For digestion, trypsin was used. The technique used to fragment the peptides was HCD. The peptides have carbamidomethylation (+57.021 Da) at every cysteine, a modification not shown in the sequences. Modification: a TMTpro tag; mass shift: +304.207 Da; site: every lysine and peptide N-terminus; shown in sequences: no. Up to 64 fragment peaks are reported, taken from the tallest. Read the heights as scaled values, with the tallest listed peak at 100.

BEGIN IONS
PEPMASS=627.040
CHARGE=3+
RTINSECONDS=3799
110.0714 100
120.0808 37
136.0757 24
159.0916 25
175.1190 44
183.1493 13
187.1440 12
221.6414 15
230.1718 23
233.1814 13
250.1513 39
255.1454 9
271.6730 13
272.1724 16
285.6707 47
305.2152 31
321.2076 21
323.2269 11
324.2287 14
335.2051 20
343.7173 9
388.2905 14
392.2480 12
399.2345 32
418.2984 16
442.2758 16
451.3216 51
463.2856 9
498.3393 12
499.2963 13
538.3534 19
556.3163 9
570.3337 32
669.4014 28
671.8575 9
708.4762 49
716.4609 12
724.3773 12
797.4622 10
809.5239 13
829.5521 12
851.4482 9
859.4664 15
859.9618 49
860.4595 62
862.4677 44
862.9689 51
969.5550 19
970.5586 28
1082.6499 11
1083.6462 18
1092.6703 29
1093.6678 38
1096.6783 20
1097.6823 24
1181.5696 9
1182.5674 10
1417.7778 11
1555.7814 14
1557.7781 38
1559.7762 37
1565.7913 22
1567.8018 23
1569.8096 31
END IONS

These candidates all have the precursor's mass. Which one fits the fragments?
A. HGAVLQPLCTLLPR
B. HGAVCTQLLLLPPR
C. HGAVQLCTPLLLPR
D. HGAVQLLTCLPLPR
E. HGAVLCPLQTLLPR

Pick C, HGAVQLCTPLLLPR. Number of matched b and y ions: 12 for A, 11 for B, 17 for C, 14 for D and 11 for E.

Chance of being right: 90%
Ions assigned: [(110.0714, "Imm-H"), (708.4762, "y6"), (285.6707, "b3 2+"), (175.1190, "y1"), (250.1513, "b2 2+"), (399.2345, "b5 2+"), (570.3337, "b3"), (305.2152, "cleaved tag"), (669.4014, "b4"), (335.2051, "b4 2+"), (969.5550, "y8"), (442.2758, "b1"), (272.1724, "y2"), (221.6414, "b1 2+"), (324.2287, "internal PLL"), (809.5239, "y7"), (499.2963, "b2"), (498.3393, "y4"), (1082.6499, "y9"), (797.4622, "b5"), (255.1454, "y2-NH3")]